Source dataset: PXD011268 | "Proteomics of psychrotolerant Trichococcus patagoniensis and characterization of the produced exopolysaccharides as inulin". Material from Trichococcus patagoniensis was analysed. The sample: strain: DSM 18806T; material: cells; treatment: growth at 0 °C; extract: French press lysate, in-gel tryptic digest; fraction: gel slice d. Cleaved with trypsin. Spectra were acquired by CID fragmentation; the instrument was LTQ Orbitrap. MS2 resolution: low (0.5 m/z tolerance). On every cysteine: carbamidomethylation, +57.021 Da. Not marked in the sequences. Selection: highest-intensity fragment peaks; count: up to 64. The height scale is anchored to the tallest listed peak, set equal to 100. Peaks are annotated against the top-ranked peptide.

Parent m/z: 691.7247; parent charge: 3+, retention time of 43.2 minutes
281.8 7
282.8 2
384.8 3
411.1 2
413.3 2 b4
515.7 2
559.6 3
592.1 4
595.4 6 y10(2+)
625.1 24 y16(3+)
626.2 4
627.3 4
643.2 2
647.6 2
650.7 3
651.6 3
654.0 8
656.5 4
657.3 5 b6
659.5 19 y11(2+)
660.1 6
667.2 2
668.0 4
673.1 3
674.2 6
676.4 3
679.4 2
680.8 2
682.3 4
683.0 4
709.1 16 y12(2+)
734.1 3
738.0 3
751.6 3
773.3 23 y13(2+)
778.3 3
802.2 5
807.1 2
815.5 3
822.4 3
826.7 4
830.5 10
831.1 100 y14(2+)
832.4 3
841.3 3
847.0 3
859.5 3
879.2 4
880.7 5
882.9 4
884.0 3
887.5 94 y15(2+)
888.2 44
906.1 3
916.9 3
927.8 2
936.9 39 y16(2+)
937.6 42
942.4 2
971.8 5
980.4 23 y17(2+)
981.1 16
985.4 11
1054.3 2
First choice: LSVIDEVQSTTTHFVLKR
How sure: 99%
Alternative assignments: none
Modified residues: none
Formula: C92H153N25O29
Precursor mass error: +12.4 ppm
Backbone bonds with an ion: 8 of 17
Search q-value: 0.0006
Protein: AsnC family transcriptional regulator (C8U37_103101, A0A2T5IPG7)
Observed mass: 2072.152 Da
Order taken from the database: S9-R18